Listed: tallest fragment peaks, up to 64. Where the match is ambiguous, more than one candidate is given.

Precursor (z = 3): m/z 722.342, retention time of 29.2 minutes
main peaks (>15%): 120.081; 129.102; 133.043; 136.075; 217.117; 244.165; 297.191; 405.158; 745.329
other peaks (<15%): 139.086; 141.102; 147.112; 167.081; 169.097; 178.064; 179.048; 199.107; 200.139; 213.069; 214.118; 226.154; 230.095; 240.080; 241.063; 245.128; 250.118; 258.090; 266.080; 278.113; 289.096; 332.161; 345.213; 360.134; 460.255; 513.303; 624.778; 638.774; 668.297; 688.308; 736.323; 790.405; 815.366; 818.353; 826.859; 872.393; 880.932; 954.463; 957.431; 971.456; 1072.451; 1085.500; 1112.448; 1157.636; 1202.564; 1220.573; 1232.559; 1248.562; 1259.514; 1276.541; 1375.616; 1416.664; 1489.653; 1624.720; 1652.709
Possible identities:
1. C(cam)PFPSRPDN(deam)GFVNYPAKPT, 99%
PTMs: carbamidomethylation on C1 and deamidation on N9
Molecular formula: C98H141N25O29S
Theoretical neutral mass: 2164.0048 Da
Matched intensity: 68%
Cleavages seen: 10 of 18
Taxon: Homo sapiens
Measured neutral mass: 2164.004 Da
Order taken from the database: C1-P2, P4-D8, G10-F11, P15-A16, P18-T19
Fragment matches: F immonium 120.08, a1 133.04, Y immonium 136.08, internal PA-CO 141.10, internal PA 169.10, y2-H2O 199.11, internal AK 200.14, internal VN 214.12, y2 217.12, internal KP 226.15, a2 230.10, b2-H2O 240.08, internal PF 245.13, internal NY-CO 250.12, b2 258.09, internal NY 278.11, internal PAK 297.19, internal FPS 332.16, y3 345.21, b3 405.16, internal YPAK 460.26, y5 513.30, b11(2+) 638.77, internal PSRPDN(deam) 668.30, b12(2+) 688.31, b13-H2O(2+) 736.32, b13(2+) 745.33, y7 790.41, b14-NH3(2+) 818.35, b14(2+) 826.86, y16(2+) 880.93, y17(2+) 954.46, b8 957.43, b9 1072.45, b10-NH3 1112.45, b11-NH3 1259.51, b11 1276.54, b12 1375.62, b13 1489.65, a14 1624.72, b14 1652.71

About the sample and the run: The biological source of the sample is Homo sapiens. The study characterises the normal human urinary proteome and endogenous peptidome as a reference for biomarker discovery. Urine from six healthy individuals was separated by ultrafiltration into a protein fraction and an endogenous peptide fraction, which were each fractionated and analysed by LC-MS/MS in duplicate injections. The sample: material: urine; clinical group: healthy; extract: protein fraction (ultrafiltration retentate, digested); fraction: fraction 6; method: LC-MS/MS, Q Exactive. Fragmentation method: HCD.